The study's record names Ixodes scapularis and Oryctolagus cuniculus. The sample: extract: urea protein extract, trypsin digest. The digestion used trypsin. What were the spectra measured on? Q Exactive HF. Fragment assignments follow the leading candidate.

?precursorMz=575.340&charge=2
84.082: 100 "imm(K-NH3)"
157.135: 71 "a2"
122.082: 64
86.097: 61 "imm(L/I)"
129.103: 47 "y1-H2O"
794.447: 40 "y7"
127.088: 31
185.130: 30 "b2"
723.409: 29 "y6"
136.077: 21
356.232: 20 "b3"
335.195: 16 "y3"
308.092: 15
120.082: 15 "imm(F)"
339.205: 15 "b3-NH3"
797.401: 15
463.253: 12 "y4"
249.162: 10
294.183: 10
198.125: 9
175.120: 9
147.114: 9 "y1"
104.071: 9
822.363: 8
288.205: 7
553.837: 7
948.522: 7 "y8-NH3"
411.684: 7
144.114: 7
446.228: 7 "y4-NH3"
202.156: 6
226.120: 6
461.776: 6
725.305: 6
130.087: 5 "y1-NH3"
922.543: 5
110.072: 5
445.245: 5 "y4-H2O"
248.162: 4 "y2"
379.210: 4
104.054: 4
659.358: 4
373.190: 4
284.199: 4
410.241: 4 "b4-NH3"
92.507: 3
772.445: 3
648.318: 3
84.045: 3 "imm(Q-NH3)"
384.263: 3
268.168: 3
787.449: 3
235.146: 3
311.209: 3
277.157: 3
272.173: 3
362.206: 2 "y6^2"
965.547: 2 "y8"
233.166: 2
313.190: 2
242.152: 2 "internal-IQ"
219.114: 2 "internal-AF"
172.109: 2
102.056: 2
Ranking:
1) ALK(carb)AFIQSTK (0.90)
Monoisotopic mass: 1148.6554 Da
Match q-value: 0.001
Observed mass: 1148.665 Da
Residues whose order the peaks leave open: A1-L2, F5-I6